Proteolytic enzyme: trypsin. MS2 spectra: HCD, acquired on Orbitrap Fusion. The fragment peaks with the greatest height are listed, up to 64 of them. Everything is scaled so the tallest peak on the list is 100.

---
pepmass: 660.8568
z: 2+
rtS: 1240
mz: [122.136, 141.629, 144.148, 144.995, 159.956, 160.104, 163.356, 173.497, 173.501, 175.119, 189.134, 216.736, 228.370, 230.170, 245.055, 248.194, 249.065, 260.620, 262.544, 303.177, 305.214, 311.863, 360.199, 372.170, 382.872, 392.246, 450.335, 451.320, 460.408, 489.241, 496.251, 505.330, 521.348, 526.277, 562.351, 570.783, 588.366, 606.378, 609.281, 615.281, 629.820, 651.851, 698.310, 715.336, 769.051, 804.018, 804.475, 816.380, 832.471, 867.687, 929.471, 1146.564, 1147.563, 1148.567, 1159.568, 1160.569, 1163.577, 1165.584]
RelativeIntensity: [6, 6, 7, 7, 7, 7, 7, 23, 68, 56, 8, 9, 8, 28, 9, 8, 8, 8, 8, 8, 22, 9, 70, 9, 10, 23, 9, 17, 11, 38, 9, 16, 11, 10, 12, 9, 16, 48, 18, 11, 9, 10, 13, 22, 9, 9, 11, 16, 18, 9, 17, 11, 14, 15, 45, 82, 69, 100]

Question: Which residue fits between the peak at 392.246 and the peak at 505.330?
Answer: The step is 113.084; leucine or isoleucine (L/I) has residue mass 113.084 and matches it.

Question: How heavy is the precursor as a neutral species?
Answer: Result 1319.699 Da; calc: (m/z − 1.00728) × 2.

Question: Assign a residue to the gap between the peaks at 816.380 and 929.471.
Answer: gap=113.091; residue=leucine or isoleucine (L/I); residue mass=113.084

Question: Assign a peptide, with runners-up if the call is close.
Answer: (tmtpro)-SLTPEEGQR
Est. probability: 99%

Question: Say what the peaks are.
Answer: 360.199 [y3]; 175.119 [y1]; 606.378 [b3]; 489.241 [y4]; 392.246 [b1]; 715.336 [y6]; 305.214 [whole tag]; 832.471 [b5]; 929.471 [y8]; 588.366 [b3-H2O]; 505.330 [b2]; 816.380 [y7]; 698.310 [y6-NH3]; 804.475 [a5]; 651.851 [prec-H2O 2+]; 303.177 [y2]

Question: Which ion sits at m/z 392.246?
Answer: The identity of the m/z 392.246 peak is b1: the first residue (S), charge 1+.

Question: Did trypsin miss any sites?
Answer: No missed cleavages.

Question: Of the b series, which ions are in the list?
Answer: b1, b2, b3 and b5.